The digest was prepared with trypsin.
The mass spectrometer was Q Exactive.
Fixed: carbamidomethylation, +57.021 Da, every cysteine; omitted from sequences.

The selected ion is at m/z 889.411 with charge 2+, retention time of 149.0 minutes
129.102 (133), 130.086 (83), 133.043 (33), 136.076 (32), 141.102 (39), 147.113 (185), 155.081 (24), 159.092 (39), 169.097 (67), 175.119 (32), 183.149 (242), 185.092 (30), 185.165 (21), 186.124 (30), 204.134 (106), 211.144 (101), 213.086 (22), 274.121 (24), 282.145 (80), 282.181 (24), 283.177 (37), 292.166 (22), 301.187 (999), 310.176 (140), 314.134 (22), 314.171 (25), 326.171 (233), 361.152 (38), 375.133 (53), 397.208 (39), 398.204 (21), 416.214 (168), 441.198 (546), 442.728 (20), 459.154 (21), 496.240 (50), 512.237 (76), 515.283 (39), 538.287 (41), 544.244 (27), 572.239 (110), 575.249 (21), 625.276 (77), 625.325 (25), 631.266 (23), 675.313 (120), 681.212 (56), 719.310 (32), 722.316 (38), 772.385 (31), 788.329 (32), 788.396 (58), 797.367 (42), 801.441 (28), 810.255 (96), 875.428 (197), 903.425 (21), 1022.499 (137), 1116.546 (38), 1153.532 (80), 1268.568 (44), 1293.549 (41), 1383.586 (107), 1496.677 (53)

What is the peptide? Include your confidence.
#1 (ac)-AAPLDDMFSLCVDPGK | 0.99

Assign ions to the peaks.
129.102  y1-H2O
130.086  y1-NH3
133.043  imm C(cam)
141.102  int AP-CO
147.113  y1
155.081  int PG
169.097  int AP
183.149  int PL-CO
185.092  b2
186.124  y2-H2O
204.134  y2
211.144  int PL
213.086  int DP
274.121  int LC
282.145  b3
282.181  int APL
283.177  y3-H2O
301.187  y3
326.171  int PLD
361.152  int SLC
375.133  int CVD
397.208  int APLD
398.204  y4-H2O
416.214  y4
441.198  int PLDD
515.283  y5
572.239  int PLDDM
675.313  y6
719.310  int PLDDMF
788.396  y7
797.367  y14++
875.428  y8
1022.499  y9
1153.532  y10
1268.568  y11
1383.586  y12
1496.677  y13

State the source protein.
Protein-lysine N-trimethyltransferase SMYD5 (A0A8C4EJX1), residues 2 to 17.

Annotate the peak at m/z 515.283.
m/z 515.283 is assigned as y5, that is, the last 5 residues (VDPGK), charge 1+.